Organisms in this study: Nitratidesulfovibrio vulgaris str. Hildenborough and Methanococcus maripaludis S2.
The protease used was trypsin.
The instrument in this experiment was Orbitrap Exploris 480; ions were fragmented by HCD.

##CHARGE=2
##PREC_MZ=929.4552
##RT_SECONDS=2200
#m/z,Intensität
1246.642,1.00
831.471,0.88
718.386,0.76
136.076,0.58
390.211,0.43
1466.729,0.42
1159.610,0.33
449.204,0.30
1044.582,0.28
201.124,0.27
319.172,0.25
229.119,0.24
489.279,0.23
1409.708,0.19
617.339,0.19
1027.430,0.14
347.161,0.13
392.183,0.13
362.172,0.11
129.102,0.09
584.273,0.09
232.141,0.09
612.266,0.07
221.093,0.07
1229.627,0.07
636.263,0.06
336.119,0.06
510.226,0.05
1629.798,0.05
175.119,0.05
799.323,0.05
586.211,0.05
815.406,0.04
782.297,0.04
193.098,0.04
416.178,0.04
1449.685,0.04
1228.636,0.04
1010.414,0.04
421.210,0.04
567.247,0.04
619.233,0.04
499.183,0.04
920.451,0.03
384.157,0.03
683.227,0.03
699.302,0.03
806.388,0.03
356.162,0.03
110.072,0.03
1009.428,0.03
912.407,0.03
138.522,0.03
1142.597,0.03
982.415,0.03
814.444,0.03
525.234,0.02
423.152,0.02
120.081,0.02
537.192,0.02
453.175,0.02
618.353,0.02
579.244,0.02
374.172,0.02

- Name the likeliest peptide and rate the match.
  DLYGYSDNVITQVASGR
Assignment confidence: firm, 99%

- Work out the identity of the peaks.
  {"Imm-Y": 136.076, "y1": 175.119, "internal YG-28": 193.098, "a2": 201.124, "internal YG": 221.093, "b2": 229.119, "y2": 232.141, "y3": 319.172, "b3-18": 374.172, "internal YGY": 384.157, "y4": 390.211, "b3": 392.183, "internal SDNV": 416.178, "a4": 421.210, "internal GYSD": 423.152, "b4": 449.204, "y5": 489.279, "a5": 584.273, "b5": 612.266, "y6": 617.339, "b6": 699.302, "y7": 718.386, "y15-18^2": 806.388, "y8-17": 814.444, "y15^2": 815.406, "y8": 831.471, "parent-18^2": 920.451, "b9-18": 1009.428, "b9-17": 1010.414, "b9": 1027.430, "y10": 1044.582, "y11": 1159.610, "y12-18": 1228.636, "y12": 1246.642, "y13": 1409.708, "y14": 1466.729, "y15": 1629.798}

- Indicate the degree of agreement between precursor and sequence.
  Theoretical m/z 929.4525; mass error +2.9 ppm.

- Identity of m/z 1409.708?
  The m/z 1409.708 peak is y13, meaning the last 13 residues (YSDNVITQVASGR), charge 1+.

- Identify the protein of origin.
  Archaeal glutamate synthase [NADPH] (gltB, Q6M137, Methanococcus maripaludis), residues 217 to 233.